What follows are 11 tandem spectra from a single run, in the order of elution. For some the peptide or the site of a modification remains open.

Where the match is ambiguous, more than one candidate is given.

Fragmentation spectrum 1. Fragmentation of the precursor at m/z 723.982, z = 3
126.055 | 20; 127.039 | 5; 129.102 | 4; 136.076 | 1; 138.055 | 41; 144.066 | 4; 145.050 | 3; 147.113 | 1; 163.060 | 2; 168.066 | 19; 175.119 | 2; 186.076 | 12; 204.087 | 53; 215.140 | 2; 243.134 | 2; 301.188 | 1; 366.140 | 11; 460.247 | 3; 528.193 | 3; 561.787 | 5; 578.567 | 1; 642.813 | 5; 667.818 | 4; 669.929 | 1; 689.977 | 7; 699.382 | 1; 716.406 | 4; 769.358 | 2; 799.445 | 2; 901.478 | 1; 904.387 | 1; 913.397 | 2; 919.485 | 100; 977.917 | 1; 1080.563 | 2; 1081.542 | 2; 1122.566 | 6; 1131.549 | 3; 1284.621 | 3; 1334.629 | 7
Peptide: VNNTC[Carbamidomethyl]IEPGK, glycosylated (about 1038 Da of glycan, composition uncertain)
Reliability: 0.90
Other contenders: none
Observed mass: 2168.924 Da
Ions assigned:
y1 147.113
y3 301.188
y1-H2O 129.102
oxonium HexNAc fragment 138.055
oxonium HexNAc fragment 144.066
oxonium HexNAc-2H2O 168.066
oxonium HexNAc-H2O 186.076
oxonium HexNAc 204.087
oxonium HexHexNAc 366.140
oxonium Hex2HexNAc 528.193
Y1 2+ 667.818
Y2 2+ 769.358
Y0 1131.549
Y1 1334.629
int. IE-CO 215.140
int. IE 243.134

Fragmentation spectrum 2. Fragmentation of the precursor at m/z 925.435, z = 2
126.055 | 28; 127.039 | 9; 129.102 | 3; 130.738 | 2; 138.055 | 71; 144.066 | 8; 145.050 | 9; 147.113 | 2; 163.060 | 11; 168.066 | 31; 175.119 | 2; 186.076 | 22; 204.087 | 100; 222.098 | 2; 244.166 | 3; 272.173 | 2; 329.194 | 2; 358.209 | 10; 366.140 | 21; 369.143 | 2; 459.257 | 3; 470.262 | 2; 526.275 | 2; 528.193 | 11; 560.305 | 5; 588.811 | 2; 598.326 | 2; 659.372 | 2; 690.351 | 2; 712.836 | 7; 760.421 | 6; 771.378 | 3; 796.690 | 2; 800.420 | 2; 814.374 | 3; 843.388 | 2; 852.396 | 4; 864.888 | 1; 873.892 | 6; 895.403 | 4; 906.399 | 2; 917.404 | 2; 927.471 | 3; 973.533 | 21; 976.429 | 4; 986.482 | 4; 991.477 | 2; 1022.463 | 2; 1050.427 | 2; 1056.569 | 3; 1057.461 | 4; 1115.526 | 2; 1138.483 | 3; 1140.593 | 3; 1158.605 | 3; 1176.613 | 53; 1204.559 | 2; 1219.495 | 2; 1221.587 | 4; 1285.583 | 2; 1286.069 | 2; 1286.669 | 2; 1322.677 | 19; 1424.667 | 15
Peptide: N[Glycan:HexNAc2Hex2Fuc1]VTVTTPGGK
Reliability: 0.90
Other contenders: none
Theoretical neutral mass: 1848.8463 Da | Explained intensity: 71% | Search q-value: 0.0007 | Observed mass: 1848.855 Da | Stretches of unproven order: N1-V2, P7-G9
Ions assigned:
y1 147.113
y4 358.209
y5 459.257
y6 560.305
y7 659.372
y8 760.421
y1-H2O 129.102
b6-H2O 598.326
oxonium HexNAc fragment 138.055
oxonium HexNAc fragment 144.066
oxonium HexNAc-2H2O 168.066
oxonium HexNAc-H2O 186.076
oxonium HexNAc 204.087
oxonium HexHexNAc 366.140
oxonium Hex2HexNAc 528.193
Y1 2+ 588.811
Y2 2+ 690.351
Y3 2+ 771.378
Y4 2+ 852.396
Y0 973.533
Y1 1176.613
Y1+Fuc 1322.677

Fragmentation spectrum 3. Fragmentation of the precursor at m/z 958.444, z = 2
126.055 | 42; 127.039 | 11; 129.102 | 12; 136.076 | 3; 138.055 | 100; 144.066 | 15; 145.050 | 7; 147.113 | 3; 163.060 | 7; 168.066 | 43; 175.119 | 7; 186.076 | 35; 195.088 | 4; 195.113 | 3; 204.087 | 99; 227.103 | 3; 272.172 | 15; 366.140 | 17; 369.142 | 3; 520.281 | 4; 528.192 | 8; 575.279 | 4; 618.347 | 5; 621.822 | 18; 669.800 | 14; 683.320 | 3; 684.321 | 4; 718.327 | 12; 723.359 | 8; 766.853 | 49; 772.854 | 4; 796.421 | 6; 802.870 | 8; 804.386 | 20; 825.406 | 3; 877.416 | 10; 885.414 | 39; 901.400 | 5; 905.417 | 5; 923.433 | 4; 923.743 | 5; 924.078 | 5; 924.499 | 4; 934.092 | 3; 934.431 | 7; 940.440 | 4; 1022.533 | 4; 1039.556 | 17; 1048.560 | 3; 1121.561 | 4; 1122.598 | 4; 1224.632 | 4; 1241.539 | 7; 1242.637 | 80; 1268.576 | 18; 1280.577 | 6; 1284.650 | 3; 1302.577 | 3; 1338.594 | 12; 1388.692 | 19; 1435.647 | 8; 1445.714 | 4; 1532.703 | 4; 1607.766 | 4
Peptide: GHN[Glycan:HexNAc2Hex2Fuc1]ISIVGDK
Reliability: 0.90
Other contenders: none
Theoretical neutral mass: 1914.8681 Da | Explained intensity: 62% | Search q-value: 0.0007 | Observed mass: 1914.873 Da | Stretches of unproven order: G1-H2, N3-I4, S5-D9
Ions assigned:
y1 147.113
y6 618.347
b2 195.088
y1-H2O 129.102
oxonium HexNAc fragment 138.055
oxonium HexNAc fragment 144.066
oxonium HexNAc-2H2O 168.066
oxonium HexNAc-H2O 186.076
oxonium HexNAc 204.087
oxonium HexHexNAc 366.140
Y0 2+ 520.281
oxonium Hex2HexNAc 528.192
Y1 2+ 621.822
Y2 2+ 723.359
Y3 2+ 804.386
Y4 2+ 885.414
Y0 1039.556
Y1 1242.637
Y1+Fuc 1388.692
Y2 1445.714
Y3 1607.766

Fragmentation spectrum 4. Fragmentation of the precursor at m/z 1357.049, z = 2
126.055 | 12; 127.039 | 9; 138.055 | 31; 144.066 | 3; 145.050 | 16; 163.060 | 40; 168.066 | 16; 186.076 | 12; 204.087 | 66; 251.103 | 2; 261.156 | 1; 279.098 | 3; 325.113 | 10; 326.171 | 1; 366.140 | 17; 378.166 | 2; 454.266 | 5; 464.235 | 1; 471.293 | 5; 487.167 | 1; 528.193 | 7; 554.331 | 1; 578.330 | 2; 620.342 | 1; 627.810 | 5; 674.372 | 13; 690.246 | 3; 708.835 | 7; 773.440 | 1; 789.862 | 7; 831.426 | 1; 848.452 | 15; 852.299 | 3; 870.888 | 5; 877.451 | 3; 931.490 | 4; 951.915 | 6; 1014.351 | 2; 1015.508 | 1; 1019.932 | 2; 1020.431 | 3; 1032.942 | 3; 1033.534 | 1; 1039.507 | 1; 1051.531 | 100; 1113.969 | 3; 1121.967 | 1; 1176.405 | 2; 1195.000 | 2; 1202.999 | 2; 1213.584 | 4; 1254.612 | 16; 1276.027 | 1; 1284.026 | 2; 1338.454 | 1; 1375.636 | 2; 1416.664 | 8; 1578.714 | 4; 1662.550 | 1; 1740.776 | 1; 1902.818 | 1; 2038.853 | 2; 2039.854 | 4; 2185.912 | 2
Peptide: DYVPIN[Glycan:HexNAc2Hex9]K
Reliability: 0.90
Other contenders: none
Theoretical neutral mass: 2712.0781 Da | Explained intensity: 66% | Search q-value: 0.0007 | Observed mass: 2712.083 Da | Stretches of unproven order: D1-Y2, P4-I5, N6-K7
Ions assigned:
y2 261.156
y4 471.293
b2 279.098
b3 378.166
y4-NH3 454.266
a2 251.103
oxonium HexNAc fragment 138.055
oxonium HexNAc fragment 144.066
oxonium HexNAc-2H2O 168.066
oxonium HexNAc-H2O 186.076
oxonium HexNAc 204.087
oxonium HexHexNAc 366.140
oxonium Hex2HexNAc 528.193
Y2 2+ 627.810
Y3 2+ 708.835
Y4 2+ 789.862
Y0 848.452
Y5 2+ 870.888
Y1 1051.531
Y2 1254.612
Y3 1416.664
Y4 1578.714
Y5 1740.776

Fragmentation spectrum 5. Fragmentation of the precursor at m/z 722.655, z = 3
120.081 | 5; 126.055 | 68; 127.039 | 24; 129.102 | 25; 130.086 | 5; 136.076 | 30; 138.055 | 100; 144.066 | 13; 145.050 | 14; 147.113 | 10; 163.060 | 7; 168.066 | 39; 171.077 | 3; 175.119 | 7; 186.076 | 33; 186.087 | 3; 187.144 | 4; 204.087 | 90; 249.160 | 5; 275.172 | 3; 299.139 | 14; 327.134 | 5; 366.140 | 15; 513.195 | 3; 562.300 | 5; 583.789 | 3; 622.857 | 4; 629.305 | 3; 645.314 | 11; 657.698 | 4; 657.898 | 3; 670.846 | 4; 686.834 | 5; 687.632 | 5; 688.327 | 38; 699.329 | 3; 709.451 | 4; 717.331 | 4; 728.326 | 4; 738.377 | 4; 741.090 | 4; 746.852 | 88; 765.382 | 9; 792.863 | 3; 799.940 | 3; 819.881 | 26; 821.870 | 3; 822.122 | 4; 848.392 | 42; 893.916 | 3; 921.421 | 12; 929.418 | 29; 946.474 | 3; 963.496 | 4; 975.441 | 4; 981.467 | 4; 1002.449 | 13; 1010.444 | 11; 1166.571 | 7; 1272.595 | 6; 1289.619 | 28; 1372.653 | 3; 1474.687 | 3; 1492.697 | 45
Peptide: YYGESKPFGN[Glycan:HexNAc2Hex2Fuc1]K
Reliability: 0.90
Other contenders: none
Theoretical neutral mass: 2164.9311 Da | Explained intensity: 71% | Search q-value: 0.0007 | Observed mass: 2164.943 Da | Stretches of unproven order: G3-E4, S5-K6, P7-N10
Ions assigned:
y1 147.113
y5 562.300
y9 963.496
b2 327.134
b4 513.195
b6 728.326
y1-H2O 129.102
y1-NH3 130.086
y9-NH3 946.474
a2 299.139
oxonium HexNAc fragment 138.055
oxonium HexNAc fragment 144.066
oxonium HexNAc-2H2O 168.066
oxonium HexNAc-H2O 186.076
oxonium HexNAc 204.087
oxonium HexHexNAc 366.140
Y0 2+ 645.314
Y1 2+ 746.852
Y1+Fuc 2+ 819.881
Y2 2+ 848.392
Y2+Fuc 2+ 921.421
Y3 2+ 929.418
Y4 2+ 1010.444
Y0 1289.619
Y1 1492.697
imm(F) 120.081
imm(Y) 136.076

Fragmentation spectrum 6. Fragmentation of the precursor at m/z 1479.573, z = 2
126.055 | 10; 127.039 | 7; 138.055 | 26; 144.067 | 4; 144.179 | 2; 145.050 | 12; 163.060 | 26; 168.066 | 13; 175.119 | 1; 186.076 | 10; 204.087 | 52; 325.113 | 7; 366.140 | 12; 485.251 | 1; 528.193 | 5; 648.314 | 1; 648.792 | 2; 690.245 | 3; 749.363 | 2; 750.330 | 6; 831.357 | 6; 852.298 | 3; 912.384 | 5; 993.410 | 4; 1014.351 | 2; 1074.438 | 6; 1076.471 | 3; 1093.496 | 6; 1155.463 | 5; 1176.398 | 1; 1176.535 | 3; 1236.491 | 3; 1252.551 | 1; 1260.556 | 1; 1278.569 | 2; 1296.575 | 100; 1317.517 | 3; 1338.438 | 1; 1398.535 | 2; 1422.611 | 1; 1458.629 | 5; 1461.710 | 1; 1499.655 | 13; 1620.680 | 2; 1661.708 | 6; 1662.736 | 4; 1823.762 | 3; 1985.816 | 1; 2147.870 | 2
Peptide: TN[Glycan:HexNAc2Hex9]ETYFYR
Reliability: 0.90
Other contenders: none
Theoretical neutral mass: 2957.1218 Da | Explained intensity: 70% | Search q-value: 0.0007 | Observed mass: 2957.131 Da | Stretches of unproven order: T1-E3, F6-Y7
Ions assigned:
y1 175.119
y3 485.251
y4 648.314
y5 749.363
oxonium HexNAc fragment 138.055
oxonium HexNAc fragment 144.067
oxonium HexNAc-2H2O 168.066
oxonium HexNAc-H2O 186.076
oxonium HexNAc 204.087
oxonium HexHexNAc 366.140
oxonium Hex2HexNAc 528.193
Y1 2+ 648.792
Y2 2+ 750.330
Y3 2+ 831.357
Y4 2+ 912.384
Y5 2+ 993.410
Y0 1093.496
Y1 1296.575
Y2 1499.655
Y3 1661.708
Y4 1823.762
Y5 1985.816

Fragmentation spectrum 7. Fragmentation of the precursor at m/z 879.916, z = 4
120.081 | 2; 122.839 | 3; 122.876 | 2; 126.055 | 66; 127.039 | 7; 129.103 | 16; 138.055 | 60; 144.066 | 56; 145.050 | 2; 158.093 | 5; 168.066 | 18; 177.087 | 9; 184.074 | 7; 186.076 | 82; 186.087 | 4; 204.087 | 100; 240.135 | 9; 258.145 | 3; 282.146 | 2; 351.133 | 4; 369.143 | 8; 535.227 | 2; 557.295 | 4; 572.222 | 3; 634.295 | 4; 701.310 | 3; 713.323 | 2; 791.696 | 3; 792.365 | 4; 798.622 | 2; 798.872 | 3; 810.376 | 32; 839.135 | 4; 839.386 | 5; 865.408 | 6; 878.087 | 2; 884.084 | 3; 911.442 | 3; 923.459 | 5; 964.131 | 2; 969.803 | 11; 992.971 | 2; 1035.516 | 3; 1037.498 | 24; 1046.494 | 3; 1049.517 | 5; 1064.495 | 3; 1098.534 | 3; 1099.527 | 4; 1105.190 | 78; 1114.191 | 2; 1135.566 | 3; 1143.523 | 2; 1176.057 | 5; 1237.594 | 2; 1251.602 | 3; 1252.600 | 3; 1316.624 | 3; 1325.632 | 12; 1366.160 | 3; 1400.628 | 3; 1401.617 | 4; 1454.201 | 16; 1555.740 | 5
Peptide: no reliable match
Observed mass: 3515.635 Da

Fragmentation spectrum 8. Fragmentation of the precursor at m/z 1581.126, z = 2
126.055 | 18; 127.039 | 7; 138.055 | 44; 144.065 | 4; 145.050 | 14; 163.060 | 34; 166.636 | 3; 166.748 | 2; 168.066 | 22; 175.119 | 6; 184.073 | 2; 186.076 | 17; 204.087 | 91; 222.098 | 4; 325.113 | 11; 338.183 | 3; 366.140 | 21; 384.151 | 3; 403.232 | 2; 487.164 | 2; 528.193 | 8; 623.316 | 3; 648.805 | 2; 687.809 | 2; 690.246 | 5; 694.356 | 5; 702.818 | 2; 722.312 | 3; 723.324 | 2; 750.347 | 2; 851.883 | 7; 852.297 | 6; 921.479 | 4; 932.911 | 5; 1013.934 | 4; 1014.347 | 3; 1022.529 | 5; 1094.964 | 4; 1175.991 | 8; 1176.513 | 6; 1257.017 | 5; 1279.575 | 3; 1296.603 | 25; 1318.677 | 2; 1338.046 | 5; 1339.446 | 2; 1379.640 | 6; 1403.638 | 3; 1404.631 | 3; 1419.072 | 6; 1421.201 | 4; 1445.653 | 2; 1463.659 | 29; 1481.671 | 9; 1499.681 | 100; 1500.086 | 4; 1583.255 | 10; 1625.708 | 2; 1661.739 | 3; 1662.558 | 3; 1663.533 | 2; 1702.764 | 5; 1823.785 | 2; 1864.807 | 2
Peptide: N[Glycan:HexNAc2Hex9]C[Carbamidomethyl]TGGIAGYIDR
Reliability: 0.90
Other contenders: none
Theoretical neutral mass: 3160.2270 Da | Explained intensity: 61% | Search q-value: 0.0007 | Observed mass: 3160.237 Da | Stretches of unproven order: N1-C2, G4-I6, G8-Y9, I10-D11
Ions assigned:
y1 175.119
y3 403.232
y5 623.316
y6 694.356
y9 921.479
y10 1022.529
oxonium HexNAc fragment 138.055
oxonium HexNAc fragment 144.065
oxonium HexNAc-2H2O 168.066
oxonium HexNAc-H2O 186.076
oxonium HexNAc 204.087
oxonium HexHexNAc 366.140
oxonium Hex2HexNAc 528.193
Y0 2+ 648.805
Y1 2+ 750.347
Y2 2+ 851.883
Y3 2+ 932.911
Y4 2+ 1013.934
Y5 2+ 1094.964
Y0 1296.603
Y1 1499.681
Y2 1702.764
Y3 1864.807

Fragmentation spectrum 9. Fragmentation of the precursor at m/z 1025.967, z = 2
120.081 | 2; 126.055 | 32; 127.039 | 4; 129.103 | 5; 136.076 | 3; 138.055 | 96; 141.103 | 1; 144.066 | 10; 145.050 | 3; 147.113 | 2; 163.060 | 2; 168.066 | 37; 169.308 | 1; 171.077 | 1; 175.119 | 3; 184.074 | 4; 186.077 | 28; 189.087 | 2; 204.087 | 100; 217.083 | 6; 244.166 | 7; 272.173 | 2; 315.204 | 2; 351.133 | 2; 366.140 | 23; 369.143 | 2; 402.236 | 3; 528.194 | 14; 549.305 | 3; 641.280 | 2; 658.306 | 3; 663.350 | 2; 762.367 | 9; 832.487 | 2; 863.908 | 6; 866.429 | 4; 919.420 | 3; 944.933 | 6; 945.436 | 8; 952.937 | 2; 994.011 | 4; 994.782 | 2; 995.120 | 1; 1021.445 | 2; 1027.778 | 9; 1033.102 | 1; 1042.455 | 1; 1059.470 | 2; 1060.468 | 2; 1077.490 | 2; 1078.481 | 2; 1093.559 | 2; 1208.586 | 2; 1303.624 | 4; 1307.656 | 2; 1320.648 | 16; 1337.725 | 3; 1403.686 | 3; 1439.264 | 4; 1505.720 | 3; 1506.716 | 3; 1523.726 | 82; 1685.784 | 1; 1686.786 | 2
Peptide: SEVDNINFSAPK carrying about 730 Da of N-glycan of unsettled composition
Reliability: 0.90
Other contenders: none
Observed mass: 2049.919 Da
Ions assigned:
y1 147.113
y2 244.166
y3 315.204
y4 402.236
y5 549.305
y6 663.350
b2 217.083
b6 658.306
b8 919.420
b10 1077.490
y1-H2O 129.103
b6-NH3 641.280
b10-H2O 1059.470
b10-NH3 1060.468
a2 189.087
oxonium HexNAc fragment 138.055
oxonium HexNAc fragment 144.066
oxonium HexNAc-2H2O 168.066
oxonium HexNAc-H2O 186.077
oxonium HexNAc 204.087
oxonium HexHexNAc 366.140
oxonium Hex2HexNAc 528.194
Y1 2+ 762.367
Y2 2+ 863.908
Y3 2+ 944.933
Y0 1320.648
Y1 1523.726
imm(F) 120.081
Y3 2+ iso1 945.436

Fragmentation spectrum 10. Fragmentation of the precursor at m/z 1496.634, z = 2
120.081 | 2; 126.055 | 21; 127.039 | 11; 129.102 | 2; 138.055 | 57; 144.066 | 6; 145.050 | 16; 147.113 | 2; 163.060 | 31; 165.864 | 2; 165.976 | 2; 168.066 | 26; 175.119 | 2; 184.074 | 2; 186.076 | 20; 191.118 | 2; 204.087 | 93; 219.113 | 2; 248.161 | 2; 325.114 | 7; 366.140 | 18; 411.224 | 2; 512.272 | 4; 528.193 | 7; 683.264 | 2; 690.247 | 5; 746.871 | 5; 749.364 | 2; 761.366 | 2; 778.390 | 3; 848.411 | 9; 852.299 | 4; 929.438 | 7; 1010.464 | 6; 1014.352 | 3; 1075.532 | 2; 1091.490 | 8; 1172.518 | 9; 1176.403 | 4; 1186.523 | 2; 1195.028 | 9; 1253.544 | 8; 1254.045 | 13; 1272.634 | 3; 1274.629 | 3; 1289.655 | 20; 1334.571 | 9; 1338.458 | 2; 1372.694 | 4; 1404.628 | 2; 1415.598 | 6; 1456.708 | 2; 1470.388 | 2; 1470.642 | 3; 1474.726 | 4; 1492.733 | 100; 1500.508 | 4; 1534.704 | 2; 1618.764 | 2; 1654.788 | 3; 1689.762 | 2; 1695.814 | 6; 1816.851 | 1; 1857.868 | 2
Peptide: FAAQFNVTYTK plus an N-glycan near 1703 Da; its composition is open
Reliability: 0.90
Other contenders: none
Observed mass: 2991.253 Da
Ions assigned:
y1 147.113
y2 248.161
y3 411.224
y4 512.272
b2 219.113
b7 778.390
y1-H2O 129.102
b7-NH3 761.366
a2 191.118
oxonium HexNAc fragment 138.055
oxonium HexNAc fragment 144.066
oxonium HexNAc-2H2O 168.066
oxonium HexNAc-H2O 186.076
oxonium HexNAc 204.087
oxonium HexHexNAc 366.140
oxonium Hex2HexNAc 528.193
Y1 2+ 746.871
Y2 2+ 848.411
Y3 2+ 929.438
Y4 2+ 1010.464
Y5 2+ 1091.490
Y0 1289.655
Y1 1492.733
Y2 1695.814
Y3 1857.868
imm(F) 120.081

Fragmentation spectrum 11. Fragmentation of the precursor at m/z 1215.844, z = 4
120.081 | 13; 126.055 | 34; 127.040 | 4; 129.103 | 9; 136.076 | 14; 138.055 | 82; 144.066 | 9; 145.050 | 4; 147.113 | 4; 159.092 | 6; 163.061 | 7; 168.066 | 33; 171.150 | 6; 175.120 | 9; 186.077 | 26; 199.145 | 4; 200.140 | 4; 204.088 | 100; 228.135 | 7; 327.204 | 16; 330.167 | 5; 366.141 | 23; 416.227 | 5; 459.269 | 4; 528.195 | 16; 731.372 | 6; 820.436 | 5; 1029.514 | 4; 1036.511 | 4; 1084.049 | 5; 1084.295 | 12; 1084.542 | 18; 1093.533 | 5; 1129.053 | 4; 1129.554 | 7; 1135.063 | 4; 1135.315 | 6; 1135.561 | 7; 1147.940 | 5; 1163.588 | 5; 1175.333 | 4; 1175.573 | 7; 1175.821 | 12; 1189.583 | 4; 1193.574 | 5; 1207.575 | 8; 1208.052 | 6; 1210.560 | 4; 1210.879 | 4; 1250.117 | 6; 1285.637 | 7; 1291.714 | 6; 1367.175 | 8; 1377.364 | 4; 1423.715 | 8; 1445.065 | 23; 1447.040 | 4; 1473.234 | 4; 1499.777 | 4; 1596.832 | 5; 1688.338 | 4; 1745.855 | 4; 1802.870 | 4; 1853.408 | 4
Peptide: VVQVTNDTEQAVIYALEAGYTHIDTAYKYGIEDQVGR plus an N-glycan near 730 Da; its composition is open
Reliability: 0.90
Other contenders: none
Observed mass: 4859.347 Da
Ions assigned:
y1 175.120
y4 459.269
y9 1036.511
y19 2+ 1093.533
y20 2+ 1129.053
y21 2+ 1193.574
y22 2+ 1250.117
y23 2+ 1285.637
y24 2+ 1367.175
y25 2+ 1423.715
y26 2+ 1473.234
b2 199.145
b3 327.204
a2 171.150
oxonium HexNAc fragment 138.055
oxonium HexNAc fragment 144.066
oxonium HexNAc-2H2O 168.066
oxonium HexNAc-H2O 186.077
oxonium HexNAc 204.088
oxonium HexHexNAc 366.141
oxonium Hex2HexNAc 528.195
Y1 4+ 1084.049
Y3 4+ 1175.333
Y0 3+ 1377.364
int. VQ-CO 200.140
int. VQ 228.135
int. IDT 330.167
imm(Y) 136.076
Y1 4+ iso1 1084.295
Y1 4+ iso2 1084.542
y20 2+ iso1 1129.554

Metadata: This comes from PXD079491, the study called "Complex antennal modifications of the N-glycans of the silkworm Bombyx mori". Source organism: Bombyx mori. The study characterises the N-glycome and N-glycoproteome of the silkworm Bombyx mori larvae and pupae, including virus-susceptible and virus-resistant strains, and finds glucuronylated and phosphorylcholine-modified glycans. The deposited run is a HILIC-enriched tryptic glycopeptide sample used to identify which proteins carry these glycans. Recorded for this sample: extract: HILIC glycopeptide enrichment, trypsin in-solution digest. Digested with trypsin. Instrument: Q Exactive HF (fragmentation by HCD).